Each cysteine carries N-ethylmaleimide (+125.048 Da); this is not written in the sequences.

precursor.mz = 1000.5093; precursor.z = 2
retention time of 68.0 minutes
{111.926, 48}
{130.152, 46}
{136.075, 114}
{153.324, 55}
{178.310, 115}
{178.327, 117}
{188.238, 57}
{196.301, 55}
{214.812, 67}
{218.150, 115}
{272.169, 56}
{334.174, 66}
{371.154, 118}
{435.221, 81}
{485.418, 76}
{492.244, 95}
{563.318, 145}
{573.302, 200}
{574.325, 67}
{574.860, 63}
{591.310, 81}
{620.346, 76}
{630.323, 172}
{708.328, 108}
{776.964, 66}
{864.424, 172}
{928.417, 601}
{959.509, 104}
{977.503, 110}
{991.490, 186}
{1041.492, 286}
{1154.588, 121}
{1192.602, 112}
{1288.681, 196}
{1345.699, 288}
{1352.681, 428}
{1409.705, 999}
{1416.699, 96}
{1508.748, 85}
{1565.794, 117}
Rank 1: GLYTGVGPTLIGYSM(ox)QGAAK (prob. 99%)
Chemical formula: C89H142N22O28S
Precursor mass error: -2.2 ppm
Cleavages seen: 10 of 19
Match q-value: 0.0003
Stretches of unproven order: G1-Y3, P8-T9, G12-Y13, S14-A18, A19-K20
Identified fragments:
218.150 y2 +AK
708.328 y7
928.417 y9 +GY
1041.492 y10 +I
1154.588 y11 +L
1352.681 y13 +PT
1409.705 y14 +G
1508.748 y15 +V
1565.794 y16 +G
334.174 b3 +GLY
435.221 b4 +T
492.244 b5 +G
591.310 b6 +V
959.509 b10
977.503 y10-CH4SO
1288.681 y13-CH4SO
1345.699 y14-CH4SO
573.302 b6-H2O
630.323 b7-H2O
563.318 a6
991.490 prec-H2O^2
136.075 imm. Y

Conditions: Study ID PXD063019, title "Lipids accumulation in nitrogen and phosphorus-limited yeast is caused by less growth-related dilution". Species listed for the study: Yarrowia lipolytica and Rhodotorula toruloides. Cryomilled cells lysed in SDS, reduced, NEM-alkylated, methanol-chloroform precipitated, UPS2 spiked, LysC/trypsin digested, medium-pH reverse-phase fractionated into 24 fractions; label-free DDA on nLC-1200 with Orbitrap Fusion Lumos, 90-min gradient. Sample conditions: strain: IFO0880; material: cells; method: label-free data-dependent acquisition, Orbitrap Fusion Lumos. The peptides result from digestion with trypsin. Dissociation method: HCD.